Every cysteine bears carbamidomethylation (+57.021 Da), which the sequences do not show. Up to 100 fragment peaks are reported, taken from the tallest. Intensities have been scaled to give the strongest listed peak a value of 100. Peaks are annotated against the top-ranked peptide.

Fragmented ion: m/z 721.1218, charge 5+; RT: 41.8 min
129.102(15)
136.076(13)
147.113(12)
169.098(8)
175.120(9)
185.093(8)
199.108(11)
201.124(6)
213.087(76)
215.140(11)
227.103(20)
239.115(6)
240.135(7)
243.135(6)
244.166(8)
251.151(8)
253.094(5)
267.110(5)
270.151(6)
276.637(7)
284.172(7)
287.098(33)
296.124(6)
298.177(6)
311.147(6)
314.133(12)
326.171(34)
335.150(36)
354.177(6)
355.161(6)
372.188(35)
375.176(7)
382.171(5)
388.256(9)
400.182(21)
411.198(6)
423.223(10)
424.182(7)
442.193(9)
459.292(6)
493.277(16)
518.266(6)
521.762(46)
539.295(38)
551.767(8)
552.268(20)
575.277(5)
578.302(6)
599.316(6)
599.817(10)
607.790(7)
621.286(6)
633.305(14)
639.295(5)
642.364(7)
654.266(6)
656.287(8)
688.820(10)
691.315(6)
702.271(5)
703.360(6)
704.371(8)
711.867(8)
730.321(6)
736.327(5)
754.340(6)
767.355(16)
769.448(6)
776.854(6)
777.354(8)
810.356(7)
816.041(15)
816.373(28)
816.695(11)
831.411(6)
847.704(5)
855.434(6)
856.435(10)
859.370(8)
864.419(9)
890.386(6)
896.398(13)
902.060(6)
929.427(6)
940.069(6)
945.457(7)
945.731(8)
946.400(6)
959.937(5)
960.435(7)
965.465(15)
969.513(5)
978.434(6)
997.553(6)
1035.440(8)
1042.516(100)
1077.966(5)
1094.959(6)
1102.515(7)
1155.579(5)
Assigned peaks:
129.102: y1-H2O
136.076: imm(Y)
147.113: y1
185.093: a2
213.087: b2
240.135: internal PAA
270.151: y5 2+
284.172: y2
296.124: internal PES-H2O
298.177: a3
314.133: internal PES
326.171: b3
423.223: b4
442.193: internal PESQ
539.295: y5
551.767: y10 2+
552.268: b5
621.286: b6-H2O
633.305: y11 2+
639.295: b6
702.271: internal PESQME
736.327: y20 3+
767.355: b7
776.854: y14 2+
777.354: y14 2+ 13C
816.041: y23 3+
816.373: y23 3+ 13C
864.419: y8
902.060: y25 3+
945.731: y26 3+
965.465: y9
What it could be:
1. PDIPESQMEEPAAHDTEATATDYHTTSHPGTHK: 99%
PTMs: none; Monoisotopic mass: 3600.5699 Da; Matched intensity: 37%; Backbone bonds with an ion: 17 of 32; From protein: Band 3 anion transport protein (SLC4A1, P02730); Order not fixed by the main ion series: P1-D2, P11-A13, H14-T19, A20-D22, T26-H28, P29-T31

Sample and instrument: The sample derives from Homo sapiens. Sample details: clinical group: histologically normal; time: fetal; material: liver; extract: basic reversed-phase peptide fractionation; method: basic reversed-phase fractionation, LTQ Orbitrap Elite; fraction: 05. Spectra were acquired by HCD fragmentation.